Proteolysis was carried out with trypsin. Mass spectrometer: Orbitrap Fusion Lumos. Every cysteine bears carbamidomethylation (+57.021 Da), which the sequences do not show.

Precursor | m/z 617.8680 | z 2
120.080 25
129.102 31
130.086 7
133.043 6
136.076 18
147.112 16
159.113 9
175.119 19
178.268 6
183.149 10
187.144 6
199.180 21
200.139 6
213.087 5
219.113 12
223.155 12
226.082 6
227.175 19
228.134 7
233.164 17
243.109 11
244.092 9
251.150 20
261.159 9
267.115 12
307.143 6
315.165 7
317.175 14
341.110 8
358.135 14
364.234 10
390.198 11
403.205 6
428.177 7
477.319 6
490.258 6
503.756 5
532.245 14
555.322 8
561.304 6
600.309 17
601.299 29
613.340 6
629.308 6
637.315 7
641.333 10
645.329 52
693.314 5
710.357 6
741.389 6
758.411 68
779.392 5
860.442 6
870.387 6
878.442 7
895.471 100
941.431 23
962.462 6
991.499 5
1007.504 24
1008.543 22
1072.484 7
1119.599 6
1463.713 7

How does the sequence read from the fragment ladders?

Precursor record: m/z 617.8680 | charge 2+ | neutral mass 1233.721 Da.

y series, read from the C-terminus, starting from water plus a proton (19.018):
y1 175.119: +156.101 = R
y3 403.205: +228.086 = a gap that fits M + P, or N + N (order open)
y4 532.245: +129.040 = E
y5 645.329: +113.084 = L/I
y6 758.411: +113.082 = L/I
y7 895.471: +137.060 = H
y8 1008.543: +113.072 = L/I
Last y -> MH+ (whole peptide): 226.19 = perhaps L/I + L/I

Start at 1.007 (a proton) and follow the b series from the N-terminus:
b2 227.175: +226.168 = perhaps L/I + L/I
b4 477.319: +250.144 = a gap that fits H + L/I (order open)

Putting the steps together: [226.168 Da]LHLLE[228.086 Da]R. This is not a full sequence. Each L may be isoleucine.

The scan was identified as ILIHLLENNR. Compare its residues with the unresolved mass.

IL accounts for the 226.168 gap (calc. 226.168).
NN accounts for the 228.086 gap (calc. 228.086).
Peptide mass: 1233.719 Da (calculated).

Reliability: 99%
Ion assignments: 175.119 = y1 | 199.180 = a2 | 227.175 = b2 | 358.135 = int(ENN) | 364.234 = int(LIH) | 403.205 = y3 | 477.319 = b4 | 532.245 = y4 | 645.329 = y5 | 741.389 = y6-NH3 | 758.411 = y6 | 878.442 = y7-NH3 | 895.471 = y7 | 1008.543 = y8